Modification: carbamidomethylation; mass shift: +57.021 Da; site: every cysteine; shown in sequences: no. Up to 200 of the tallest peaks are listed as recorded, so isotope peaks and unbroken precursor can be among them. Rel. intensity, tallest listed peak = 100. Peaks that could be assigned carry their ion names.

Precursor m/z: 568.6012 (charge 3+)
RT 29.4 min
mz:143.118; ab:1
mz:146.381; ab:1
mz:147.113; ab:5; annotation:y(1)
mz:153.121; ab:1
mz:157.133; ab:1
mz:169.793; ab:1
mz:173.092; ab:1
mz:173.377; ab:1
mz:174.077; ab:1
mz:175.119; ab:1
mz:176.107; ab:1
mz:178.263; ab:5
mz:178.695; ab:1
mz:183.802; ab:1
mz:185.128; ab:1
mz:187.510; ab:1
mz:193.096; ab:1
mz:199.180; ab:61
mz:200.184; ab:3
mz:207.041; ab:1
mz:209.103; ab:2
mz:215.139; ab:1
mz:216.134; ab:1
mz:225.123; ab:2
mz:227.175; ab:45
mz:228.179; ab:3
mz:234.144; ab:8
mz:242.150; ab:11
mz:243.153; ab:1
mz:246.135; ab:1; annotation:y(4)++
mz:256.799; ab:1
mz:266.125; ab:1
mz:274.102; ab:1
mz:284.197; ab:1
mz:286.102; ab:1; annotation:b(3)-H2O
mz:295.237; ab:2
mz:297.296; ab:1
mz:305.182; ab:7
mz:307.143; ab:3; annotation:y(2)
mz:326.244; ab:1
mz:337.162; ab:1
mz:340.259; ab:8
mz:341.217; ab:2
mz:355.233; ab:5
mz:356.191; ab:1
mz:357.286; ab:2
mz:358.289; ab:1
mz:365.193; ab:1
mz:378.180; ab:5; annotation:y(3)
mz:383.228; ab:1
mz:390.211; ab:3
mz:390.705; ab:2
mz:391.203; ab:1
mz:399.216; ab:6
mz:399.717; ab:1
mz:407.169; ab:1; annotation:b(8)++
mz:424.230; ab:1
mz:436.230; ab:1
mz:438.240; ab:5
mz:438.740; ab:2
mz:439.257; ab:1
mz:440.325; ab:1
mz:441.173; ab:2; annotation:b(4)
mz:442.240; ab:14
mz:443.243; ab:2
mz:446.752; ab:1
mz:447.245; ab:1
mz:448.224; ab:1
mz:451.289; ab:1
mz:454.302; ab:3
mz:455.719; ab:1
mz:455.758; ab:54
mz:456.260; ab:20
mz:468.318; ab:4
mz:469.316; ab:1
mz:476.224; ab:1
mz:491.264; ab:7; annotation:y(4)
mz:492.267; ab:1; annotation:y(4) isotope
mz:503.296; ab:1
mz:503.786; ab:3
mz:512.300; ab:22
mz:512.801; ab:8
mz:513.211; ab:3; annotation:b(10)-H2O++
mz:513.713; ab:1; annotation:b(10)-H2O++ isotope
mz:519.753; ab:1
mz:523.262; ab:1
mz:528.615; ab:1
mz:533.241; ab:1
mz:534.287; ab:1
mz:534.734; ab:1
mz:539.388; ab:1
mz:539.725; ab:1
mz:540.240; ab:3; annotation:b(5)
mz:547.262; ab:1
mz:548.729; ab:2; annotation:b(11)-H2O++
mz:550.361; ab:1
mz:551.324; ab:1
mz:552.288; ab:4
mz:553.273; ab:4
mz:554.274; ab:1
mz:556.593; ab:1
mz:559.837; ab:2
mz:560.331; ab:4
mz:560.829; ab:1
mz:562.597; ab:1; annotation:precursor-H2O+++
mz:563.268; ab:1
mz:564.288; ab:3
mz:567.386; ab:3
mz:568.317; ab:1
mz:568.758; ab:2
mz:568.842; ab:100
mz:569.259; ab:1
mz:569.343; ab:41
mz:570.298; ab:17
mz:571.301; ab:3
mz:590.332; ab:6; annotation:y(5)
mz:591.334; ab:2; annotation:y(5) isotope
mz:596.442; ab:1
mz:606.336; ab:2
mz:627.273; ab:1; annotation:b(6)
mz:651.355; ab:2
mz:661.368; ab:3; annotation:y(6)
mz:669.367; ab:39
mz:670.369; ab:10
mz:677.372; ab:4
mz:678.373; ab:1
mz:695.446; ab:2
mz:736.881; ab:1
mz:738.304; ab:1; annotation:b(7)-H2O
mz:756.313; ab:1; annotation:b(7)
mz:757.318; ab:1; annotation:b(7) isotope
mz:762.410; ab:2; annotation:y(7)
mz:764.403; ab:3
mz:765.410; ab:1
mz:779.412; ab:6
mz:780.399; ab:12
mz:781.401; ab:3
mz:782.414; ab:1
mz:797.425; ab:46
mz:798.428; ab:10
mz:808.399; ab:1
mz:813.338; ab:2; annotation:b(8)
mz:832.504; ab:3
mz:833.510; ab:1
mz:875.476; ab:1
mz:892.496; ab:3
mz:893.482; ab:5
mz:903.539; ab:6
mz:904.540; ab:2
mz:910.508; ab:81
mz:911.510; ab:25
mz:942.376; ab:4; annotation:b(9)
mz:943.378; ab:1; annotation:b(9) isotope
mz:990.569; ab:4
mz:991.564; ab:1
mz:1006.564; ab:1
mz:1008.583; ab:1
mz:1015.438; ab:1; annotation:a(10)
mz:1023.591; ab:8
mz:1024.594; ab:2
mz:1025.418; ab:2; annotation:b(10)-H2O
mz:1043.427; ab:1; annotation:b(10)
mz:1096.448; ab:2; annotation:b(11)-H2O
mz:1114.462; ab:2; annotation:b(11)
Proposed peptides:
1. SSEHVSEGETAVLACK (fairly high, 90%)
Chemical formula: C69H114N20O28S | Theoretical neutral mass: 1702.7832 Da | Mass error: -0.8 ppm | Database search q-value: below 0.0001 | Source protein: Basigin (BSG, A0A8I5NL30) | Observed mass: 1702.782 Da | Residues the ladder does not order: S1-H4

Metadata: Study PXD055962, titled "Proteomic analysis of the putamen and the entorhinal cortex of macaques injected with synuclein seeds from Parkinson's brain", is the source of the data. Baboons were injected in the striatum with small or large alpha-synuclein proteopathic seeds purified from Parkinson's disease brains to study prion-like spreading in primates. Proteomics of the putamen (local) and entorhinal cortex (distant) was performed to assess temporal and spatial responses to seed injection. Conditions of this sample: organism: Papio (baboon). Proteolysis was carried out with trypsin. Spectra from Orbitrap Fusion Lumos, fragmentation method HCD.